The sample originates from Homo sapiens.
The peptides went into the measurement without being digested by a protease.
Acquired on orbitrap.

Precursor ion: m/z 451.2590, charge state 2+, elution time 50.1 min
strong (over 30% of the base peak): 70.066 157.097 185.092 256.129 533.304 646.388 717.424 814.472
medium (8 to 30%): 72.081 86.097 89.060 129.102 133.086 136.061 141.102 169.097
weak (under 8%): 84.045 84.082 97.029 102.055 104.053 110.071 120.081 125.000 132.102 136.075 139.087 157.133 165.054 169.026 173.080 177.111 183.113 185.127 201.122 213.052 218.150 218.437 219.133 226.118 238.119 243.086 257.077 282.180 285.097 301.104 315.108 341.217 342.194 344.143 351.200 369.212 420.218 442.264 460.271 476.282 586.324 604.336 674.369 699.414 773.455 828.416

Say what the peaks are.
y1 +I	132.102
y2 +S	219.133
y4 +RT	476.282
y5 +G	533.304
y6 +I	646.388
y7 +A	717.424
y8 +P	814.472
b2 +SP	185.092
b3 +A	256.129
b4 +I	369.212
b7++ +GRT	342.194
y2-H2O	201.122
y7-H2O	699.414
b3-H2O	238.119
b4-H2O	351.200
a2	157.097
a4	341.217
internal-PA-CO	141.102
internal-AI-CO	157.133
internal-PA	169.097
internal-AI	185.127
internal-PAI	282.180
immonium P	70.066
immonium L/I	86.097

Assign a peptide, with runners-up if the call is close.
SPAIGRTSI
Estimated confidence: almost certain, 99%